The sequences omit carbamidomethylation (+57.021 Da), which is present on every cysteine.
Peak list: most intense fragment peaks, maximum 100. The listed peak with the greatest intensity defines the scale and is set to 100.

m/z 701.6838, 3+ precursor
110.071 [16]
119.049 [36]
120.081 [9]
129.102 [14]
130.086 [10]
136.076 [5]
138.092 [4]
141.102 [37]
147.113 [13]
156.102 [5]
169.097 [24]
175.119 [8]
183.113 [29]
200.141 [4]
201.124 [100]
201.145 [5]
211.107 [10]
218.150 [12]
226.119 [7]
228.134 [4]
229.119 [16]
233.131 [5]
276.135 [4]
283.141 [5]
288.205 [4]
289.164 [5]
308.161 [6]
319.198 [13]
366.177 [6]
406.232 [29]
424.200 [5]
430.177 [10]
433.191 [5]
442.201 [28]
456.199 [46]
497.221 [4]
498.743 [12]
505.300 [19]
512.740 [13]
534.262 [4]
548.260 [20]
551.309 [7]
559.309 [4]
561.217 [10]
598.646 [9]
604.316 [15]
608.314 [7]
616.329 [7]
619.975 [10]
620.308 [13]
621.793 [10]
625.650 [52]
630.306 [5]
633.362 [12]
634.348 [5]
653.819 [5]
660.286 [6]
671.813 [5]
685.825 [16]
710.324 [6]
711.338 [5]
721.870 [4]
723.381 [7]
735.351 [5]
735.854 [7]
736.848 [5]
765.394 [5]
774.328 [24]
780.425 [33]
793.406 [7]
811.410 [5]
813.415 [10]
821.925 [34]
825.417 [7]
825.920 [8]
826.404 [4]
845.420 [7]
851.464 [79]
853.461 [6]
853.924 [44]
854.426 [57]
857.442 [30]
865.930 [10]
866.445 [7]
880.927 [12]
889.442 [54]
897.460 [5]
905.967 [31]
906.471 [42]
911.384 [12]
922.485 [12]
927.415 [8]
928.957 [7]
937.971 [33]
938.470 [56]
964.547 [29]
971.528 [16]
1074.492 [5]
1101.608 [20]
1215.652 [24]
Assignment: EVPAGGM(+15.99)MVNHLAFQVSTAK
Confidence: highly likely, 85%
Also possible: EVPAGGMM(+15.99)VNHLAFQVSTAK - less likely, 15%
Too few site-determining ions to place the modification firmly.
Calculated monoisotopic mass: 2102.0289 Da
Precursor mass error: +0.3 ppm
Matched intensity: 67%
Cleavages seen: 16 of 19
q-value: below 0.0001
Taxon: Mycobacterium tuberculosis
Observed mass: 2102.030 Da
Residues the ladder does not order: E1-V2, G6-M7, M8-V9
Marked peaks (best match):
* 110.071 = H immonium
* 120.081 = F immonium
* 129.102 = y1-H2O
* 130.086 = y1-NH3
* 141.102 = int. PA-CO
* 147.113 = y1
* 169.097 = int. PA
* 200.141 = y2-H2O
* 201.124 = a2
* 211.107 = b2-H2O
* 218.150 = y2
* 226.119 = int. PAG
* 228.134 = int. QV
* 229.119 = b2
* 276.135 = int. FQ
* 283.141 = int. PAGG
* 308.161 = b3-H2O
* 319.198 = y3
* 406.232 = y4
* 430.177 = int. PAGGM(+15.99)
* 505.300 = y5
* 551.309 = y10++
* 561.217 = int. PAGGM(+15.99)M
* 616.329 = y6-NH3
* 625.650 = y18+++
* 633.362 = y6
* 723.381 = y13++
* 735.854 = b14++
* 780.425 = y7
* 821.925 = y16-CH4SO++
* 825.417 = y15++
* 825.920 = y15++ isotope
* 845.420 = y16-NH3++
* 851.464 = y8
* 853.924 = y16++
* 854.426 = y16++ isotope
* 857.442 = y17-CH4SO++
* 880.927 = y17-NH3++
* 889.442 = y17++
* 905.967 = y18-CH4SO++
* 906.471 = y18-CH4SO++ isotope
* 928.957 = y18-H2O++
* 937.971 = y18++
* 938.470 = y18++ isotope
* 964.547 = y9
* 1101.608 = y10
* 1215.652 = y11

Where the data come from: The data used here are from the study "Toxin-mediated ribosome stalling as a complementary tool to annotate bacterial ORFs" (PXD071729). The sample comes from Mycobacterium tuberculosis H37Rv. Proteolysis: trypsin. Note that the instrument was Orbitrap Eclipse.